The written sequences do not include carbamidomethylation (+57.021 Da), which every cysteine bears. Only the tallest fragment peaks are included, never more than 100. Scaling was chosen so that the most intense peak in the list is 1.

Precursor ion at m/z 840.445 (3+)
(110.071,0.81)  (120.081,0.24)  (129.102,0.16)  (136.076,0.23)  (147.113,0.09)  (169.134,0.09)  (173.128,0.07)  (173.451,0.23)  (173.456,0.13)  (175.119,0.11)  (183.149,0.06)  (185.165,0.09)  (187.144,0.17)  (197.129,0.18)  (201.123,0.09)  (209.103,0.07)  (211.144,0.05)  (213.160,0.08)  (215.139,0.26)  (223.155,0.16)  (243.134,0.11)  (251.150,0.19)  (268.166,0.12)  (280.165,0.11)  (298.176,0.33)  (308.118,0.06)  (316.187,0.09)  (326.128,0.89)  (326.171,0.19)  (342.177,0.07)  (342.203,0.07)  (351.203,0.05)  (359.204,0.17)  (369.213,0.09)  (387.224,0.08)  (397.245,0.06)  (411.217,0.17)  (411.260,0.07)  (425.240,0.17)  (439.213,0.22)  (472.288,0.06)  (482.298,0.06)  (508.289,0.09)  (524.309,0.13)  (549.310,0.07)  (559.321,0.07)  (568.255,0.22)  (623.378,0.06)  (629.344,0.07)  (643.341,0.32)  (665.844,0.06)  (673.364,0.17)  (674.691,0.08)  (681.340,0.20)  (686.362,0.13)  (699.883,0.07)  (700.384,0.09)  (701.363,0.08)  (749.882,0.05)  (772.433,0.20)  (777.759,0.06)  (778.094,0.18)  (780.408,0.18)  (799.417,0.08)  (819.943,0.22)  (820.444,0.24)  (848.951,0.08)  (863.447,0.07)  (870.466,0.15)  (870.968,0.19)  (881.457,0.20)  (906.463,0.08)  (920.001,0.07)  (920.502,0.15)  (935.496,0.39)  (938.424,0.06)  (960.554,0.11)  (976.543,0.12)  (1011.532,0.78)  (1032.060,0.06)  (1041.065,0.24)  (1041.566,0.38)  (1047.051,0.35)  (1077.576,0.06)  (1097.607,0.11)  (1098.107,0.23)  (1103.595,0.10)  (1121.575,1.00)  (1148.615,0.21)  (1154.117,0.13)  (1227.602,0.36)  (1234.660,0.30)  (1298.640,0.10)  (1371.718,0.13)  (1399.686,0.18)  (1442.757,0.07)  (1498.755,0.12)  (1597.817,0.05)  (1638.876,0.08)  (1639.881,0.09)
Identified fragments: 110.071 = immonium H | 136.076 = immonium Y | 169.134 = internal PV-CO | 173.128 = internal VT-CO | 175.119 = y1 | 183.149 = internal LP-CO | 185.165 = internal LV-CO | 197.129 = internal PV | 201.123 = internal VT | 209.103 = internal AH | 211.144 = internal LP | 213.160 = internal LV | 215.139 = internal IE-CO | 223.155 = internal HI-CO | 243.134 = internal IE | 251.150 = internal HI | 268.166 = internal PVA | 280.165 = y5²⁺ | 298.176 = internal VTP | 308.118 = b3-H2O | 326.128 = b3 | 342.177 = y3-NH3 | 342.203 = internal ELV | 359.204 = y3 | 369.213 = internal TPVA | 397.245 = internal VTPV | 411.217 = a4 | 411.260 = internal LVTP | 439.213 = b4 | 472.288 = y4 | 559.321 = y5 | 568.255 = b5 | 643.341 = b12²⁺ | 673.364 = y6 | 681.340 = b6 | 686.362 = y11²⁺ | 699.883 = b13²⁺ | 700.384 = b13²⁺ M+1 | 772.433 = y7 | 777.759 = y20³⁺ | 780.408 = b7 | 819.943 = y14²⁺ | 820.444 = y14²⁺ M+1 | 863.447 = b8-H2O | 870.466 = y15²⁺ | 870.968 = y15²⁺ M+1 | 881.457 = b8 | 920.001 = y16²⁺ | 920.502 = y16²⁺ M+1 | 935.496 = y8 | 976.543 = y17²⁺ | 1032.060 = y18-H2O²⁺ | 1041.065 = y18²⁺ | 1041.566 = y18²⁺ M+1 | 1077.576 = b10 | 1097.607 = y19²⁺ | 1098.107 = y19²⁺ M+1 | 1121.575 = y9 | 1148.615 = b11 | 1234.660 = y10 | 1371.718 = y11 | 1442.757 = y12 | 1638.876 = y14 | 1639.881 = y14 M+1
Peptide: MGHIELVTPVAHIWYVNSLPSR, probability 0.99
Modified residues: none
Molecular formula: C116H179N31O30S
Calculated monoisotopic mass: 2518.3155 Da
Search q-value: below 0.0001
Organism: Sulfurospirillum multivorans
Measured neutral mass: 2518.313 Da
Order not shown by the fragments: M1-G2, P9-V10, P20-S21

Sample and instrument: The study's record names Sulfurospirillum multivorans and Sulfurospirillum cavolei NBRC 109482. Sample conditions: material: cells; extract: crude extract, short SDS gel cleanup. Protein digestion was performed with trypsin. Acquired on Orbitrap Fusion with HCD.